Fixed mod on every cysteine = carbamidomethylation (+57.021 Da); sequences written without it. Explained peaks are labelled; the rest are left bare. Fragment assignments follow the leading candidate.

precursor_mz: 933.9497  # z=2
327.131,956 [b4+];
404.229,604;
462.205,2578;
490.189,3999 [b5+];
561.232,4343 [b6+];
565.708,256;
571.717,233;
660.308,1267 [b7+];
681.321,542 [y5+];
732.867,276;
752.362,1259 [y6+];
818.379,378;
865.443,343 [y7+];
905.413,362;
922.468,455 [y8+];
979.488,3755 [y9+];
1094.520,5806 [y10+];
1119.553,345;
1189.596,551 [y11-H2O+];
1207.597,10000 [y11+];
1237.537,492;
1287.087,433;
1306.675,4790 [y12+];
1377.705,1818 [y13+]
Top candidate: (-17.03)-QTGGYAVIDGGLATEFER
P(correct): 99%
Modified residues: cyclisation to pyroglutamate on the N-terminus; Molecular formula: C82H123N21O29; Error: +2.8 ppm; Cleavages seen: 10 of 17; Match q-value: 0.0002; Measured neutral mass: 1865.885 Da; Order not fixed by the main ion series: Q1-G4, T14-R18

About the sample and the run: Sample organism: Arabidopsis thaliana. Recorded for this sample: material: rosette leaf, StrepTactin affinity eluate. Proteins were digested with trypsin. Source instrument: Q Exactive.